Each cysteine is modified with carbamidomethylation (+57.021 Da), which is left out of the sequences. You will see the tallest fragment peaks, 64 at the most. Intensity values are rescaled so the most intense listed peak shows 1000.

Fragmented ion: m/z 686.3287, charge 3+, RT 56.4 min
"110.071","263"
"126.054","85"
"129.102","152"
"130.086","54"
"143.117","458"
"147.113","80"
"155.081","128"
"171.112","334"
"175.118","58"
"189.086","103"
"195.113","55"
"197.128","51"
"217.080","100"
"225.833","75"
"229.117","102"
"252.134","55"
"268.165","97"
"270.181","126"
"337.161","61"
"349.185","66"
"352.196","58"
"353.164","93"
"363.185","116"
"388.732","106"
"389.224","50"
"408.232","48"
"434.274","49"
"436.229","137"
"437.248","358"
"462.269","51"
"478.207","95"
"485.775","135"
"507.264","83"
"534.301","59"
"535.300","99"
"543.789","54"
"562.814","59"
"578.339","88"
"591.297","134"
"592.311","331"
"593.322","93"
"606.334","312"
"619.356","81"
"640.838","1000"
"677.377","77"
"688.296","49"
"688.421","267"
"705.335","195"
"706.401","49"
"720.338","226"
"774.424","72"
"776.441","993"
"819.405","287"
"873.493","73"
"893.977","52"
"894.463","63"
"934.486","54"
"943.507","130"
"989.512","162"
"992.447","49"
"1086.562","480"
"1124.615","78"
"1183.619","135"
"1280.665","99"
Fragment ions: no ion series assigned
Sequences that fit: none found

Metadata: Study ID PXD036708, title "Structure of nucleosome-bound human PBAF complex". Derived from Homo sapiens. Sample conditions: strain: Expi293F; material: purified recombinant PBAF complex bound to acetylated nucleosome; treatment: DSS cross-linking with ADP-BeF3. Proteolytic enzyme: trypsin. Recorded with HCD fragmentation (instrument: Q Exactive).